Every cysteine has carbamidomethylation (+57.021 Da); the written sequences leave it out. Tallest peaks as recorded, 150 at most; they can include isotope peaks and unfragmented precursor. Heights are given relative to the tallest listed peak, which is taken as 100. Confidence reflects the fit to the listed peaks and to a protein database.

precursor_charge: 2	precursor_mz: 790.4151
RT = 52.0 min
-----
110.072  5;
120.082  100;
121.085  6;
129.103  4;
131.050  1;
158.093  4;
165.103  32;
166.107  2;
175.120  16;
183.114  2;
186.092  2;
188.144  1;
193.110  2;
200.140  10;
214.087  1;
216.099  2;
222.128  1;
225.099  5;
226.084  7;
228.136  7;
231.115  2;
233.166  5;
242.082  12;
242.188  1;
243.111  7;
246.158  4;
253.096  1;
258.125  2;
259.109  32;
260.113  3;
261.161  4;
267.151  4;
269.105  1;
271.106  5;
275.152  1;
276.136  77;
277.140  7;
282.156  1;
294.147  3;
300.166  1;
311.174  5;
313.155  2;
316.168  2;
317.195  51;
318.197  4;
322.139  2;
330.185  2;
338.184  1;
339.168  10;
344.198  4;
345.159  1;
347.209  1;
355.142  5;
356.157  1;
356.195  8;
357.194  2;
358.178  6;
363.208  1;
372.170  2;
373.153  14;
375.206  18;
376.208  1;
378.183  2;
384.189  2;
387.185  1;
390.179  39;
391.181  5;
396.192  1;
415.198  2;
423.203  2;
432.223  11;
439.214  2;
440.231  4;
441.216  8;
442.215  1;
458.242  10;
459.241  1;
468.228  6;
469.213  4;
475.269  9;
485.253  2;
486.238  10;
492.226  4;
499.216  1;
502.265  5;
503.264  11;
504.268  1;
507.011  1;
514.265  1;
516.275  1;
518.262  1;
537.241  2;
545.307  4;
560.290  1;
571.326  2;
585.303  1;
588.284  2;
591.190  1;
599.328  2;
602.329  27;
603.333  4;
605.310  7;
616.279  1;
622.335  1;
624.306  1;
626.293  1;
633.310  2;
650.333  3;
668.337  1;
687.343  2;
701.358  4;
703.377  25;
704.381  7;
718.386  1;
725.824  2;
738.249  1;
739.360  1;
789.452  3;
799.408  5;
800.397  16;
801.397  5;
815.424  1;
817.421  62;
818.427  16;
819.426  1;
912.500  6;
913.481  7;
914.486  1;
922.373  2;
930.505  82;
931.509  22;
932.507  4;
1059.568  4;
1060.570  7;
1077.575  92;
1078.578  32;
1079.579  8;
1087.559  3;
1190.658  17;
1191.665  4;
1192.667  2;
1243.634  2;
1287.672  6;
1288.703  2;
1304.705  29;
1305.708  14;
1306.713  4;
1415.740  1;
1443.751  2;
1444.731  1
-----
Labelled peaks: y1 175.120; y2 246.158; y3 317.195; y4 432.223; y5 545.307; y6 602.329; y7 703.377; y8 817.421; y9 930.505; y10 1077.575; y11 1190.658; y12 1304.705; b2 276.136; b3 390.179; b4 503.264; b5 650.333; y1-NH3 158.093; y3-NH3 300.166; y4-NH3 415.198; y6-NH3 585.303; y8-H2O 799.408; y8-NH3 800.397; y9-H2O 912.500; y9-NH3 913.481; y10-H2O 1059.568; y12-NH3 1287.672; y13-NH3 1415.740; b2-H2O 258.125; b2-NH3 259.109; b3-H2O 372.170; b3-NH3 373.153; b4-H2O 485.253; b4-NH3 486.238; b5-NH3 633.310; a4 475.269; a5 622.335; NL-CO internal 200.140; NT internal 216.099; NL internal 228.136; LF-CO internal 233.166; QN internal 243.111; LF internal 261.161; QNL internal 356.195; NLF internal 375.206; F immonium 120.082; F immonium iso1 121.085; b2-NH3 iso1 260.113; b2 iso1 277.140; y3 iso1 318.197; QNL internal iso1 357.194; NLF internal iso1 376.208; b3 iso1 391.181; b4 iso1 504.268; y6 iso1 603.333; y7 iso1 704.381; y8-NH3 iso1 801.397; y8 iso1 818.427; y8 iso2 819.426; y9-NH3 iso1 914.486; y9 iso1 931.509; y9 iso2 932.507; y10 iso1 1078.578; y10 iso2 1079.579; y11 iso1 1191.665; y11 iso2 1192.667; y12 iso1 1305.708; y12 iso2 1306.713
Assignment: FQNLFLNTGLDAAR
Probability correct: 0.99
Alternatives: n/a
Chemical formula: C71H110N20O21
Calculated monoisotopic mass: 1578.8154 Da
Precursor error: +0.1 ppm
Explained intensity: 80%
Taxon: Homo sapiens
Neutral mass: 1578.816 Da
Residues the ladder does not order: F1-Q2

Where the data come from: Sample origin: Homo sapiens. Fragmentation was done with HCD.